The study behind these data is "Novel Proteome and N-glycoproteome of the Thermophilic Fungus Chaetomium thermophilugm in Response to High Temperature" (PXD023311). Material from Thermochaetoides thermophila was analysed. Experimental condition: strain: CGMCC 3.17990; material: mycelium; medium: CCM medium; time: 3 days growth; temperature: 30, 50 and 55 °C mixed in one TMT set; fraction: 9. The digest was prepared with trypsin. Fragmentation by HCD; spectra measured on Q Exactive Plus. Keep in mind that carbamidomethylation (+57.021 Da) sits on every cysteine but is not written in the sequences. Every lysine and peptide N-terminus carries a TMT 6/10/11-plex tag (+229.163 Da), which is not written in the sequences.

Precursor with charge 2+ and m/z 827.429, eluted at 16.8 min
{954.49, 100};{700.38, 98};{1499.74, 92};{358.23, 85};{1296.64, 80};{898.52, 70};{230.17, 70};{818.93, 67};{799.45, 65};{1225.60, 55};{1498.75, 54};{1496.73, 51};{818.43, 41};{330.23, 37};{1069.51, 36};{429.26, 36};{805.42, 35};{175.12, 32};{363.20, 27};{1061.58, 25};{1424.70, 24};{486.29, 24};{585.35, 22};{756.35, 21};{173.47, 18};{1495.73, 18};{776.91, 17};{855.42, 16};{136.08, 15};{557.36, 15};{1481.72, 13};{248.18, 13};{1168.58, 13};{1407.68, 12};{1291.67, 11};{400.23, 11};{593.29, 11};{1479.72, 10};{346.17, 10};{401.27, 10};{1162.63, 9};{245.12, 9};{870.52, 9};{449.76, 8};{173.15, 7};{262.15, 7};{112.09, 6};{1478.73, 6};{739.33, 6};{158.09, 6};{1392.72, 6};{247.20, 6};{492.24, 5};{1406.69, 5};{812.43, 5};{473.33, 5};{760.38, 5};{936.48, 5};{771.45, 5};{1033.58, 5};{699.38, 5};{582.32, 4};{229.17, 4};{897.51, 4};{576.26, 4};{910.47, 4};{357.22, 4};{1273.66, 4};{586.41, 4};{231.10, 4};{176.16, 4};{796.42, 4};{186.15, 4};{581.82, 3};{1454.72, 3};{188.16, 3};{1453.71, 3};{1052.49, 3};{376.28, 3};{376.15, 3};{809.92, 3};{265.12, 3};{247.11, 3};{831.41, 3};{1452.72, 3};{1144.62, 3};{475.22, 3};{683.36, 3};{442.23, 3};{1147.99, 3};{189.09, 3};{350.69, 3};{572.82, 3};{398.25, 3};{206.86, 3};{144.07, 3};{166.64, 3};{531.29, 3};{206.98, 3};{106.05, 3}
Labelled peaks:
R-NH3 immonium	112.09
Y immonium	136.08
y1-NH3	158.09
y1	175.12
internal-TS	189.09
whole tag	230.17
internal-TE	231.10
y2-NH3	245.12
internal-YT-H2O	247.11
y2	262.15
internal-YT	265.12
a1	330.23
y3-NH3	346.17
b1	358.23
y3	363.20
a2	401.27
b2	429.26
y4-NH3	475.22
b3	486.29
y4	492.24
a4	557.36
y5-NH3	576.26
b4	585.35
y5	593.29
b5-NH3	683.36
b5	700.38
y6-NH3	739.33
y6	756.35
a6	771.45
b6	799.45
prec-H2O^2+	818.43
prec-NH3^2+	818.93
y7	855.42
a7	870.52
b7	898.52
y8-H2O	936.48
y8	954.49
a8	1033.58
y9-NH3	1052.49
b8	1061.58
y9	1069.51
b9-H2O	1144.62
b9	1162.63
y10	1168.58
y11	1225.60
b10-H2O	1273.66
b10	1291.67
y12	1296.64
b11	1392.72
What it could be:
1) QAGVDVVYTETSR (0.90)
Modified residues: only the fixed ones
Monoisotopic mass: 1652.8573 Da
Matched intensity: 70%
Bonds covered: 12 of 12
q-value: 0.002
Source protein: Splicing factor srp2-like protein (CTHT_0043780, G0S8X5)
Position in protein: 118-130
Organism: Chaetomium thermophilum
Termini: one end was not made by the enzyme
Residues whose order the peaks leave open: none